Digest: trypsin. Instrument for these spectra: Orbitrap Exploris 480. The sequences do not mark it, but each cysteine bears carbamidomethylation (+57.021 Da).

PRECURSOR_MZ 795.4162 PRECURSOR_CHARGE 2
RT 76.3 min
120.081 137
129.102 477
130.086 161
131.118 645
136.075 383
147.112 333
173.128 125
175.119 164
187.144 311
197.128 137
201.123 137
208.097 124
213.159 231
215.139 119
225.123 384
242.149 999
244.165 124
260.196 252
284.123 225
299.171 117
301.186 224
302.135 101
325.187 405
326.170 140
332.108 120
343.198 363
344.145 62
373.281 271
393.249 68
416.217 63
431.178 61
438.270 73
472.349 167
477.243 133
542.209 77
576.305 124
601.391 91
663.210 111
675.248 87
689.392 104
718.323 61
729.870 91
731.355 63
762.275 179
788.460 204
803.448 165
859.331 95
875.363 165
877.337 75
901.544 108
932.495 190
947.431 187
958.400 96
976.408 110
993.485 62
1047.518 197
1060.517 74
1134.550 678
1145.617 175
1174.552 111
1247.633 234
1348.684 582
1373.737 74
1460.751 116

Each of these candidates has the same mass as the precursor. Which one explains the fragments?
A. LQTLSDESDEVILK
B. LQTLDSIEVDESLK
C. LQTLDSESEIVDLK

A fits best. Matching the b and y ions to the spectrum gives 13 for A, 8 for B and 9 for C.

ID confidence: confident
Explained peaks: y1 +K at 147.112 | y2 +L at 260.196 | y3 +I at 373.281 | y4 +V at 472.349 | y5 +E at 601.391 | y7 +SD at 803.448 | y8 +E at 932.495 | y9 +D at 1047.518 | y10 +S at 1134.550 | y11 +L at 1247.633 | y12 +T at 1348.684 | b2 +LQ at 242.149 | b3 +T at 343.198 | y1-18 at 129.102 | y1-17 at 130.086 | y13-18^2 at 729.870 | b2-17 at 225.123 | b3-18 at 325.187 | b3-17 at 326.170 | b4-18 at 438.270 | int. LS-28 at 173.128 | int. TL-28 at 187.144 | int. TL-18 at 197.128 | int. LS at 201.123 | int. VI at 213.159 | int. TL at 215.139 | int. SDE at 332.108 | int. DEV at 344.145 | int. SDEV at 431.178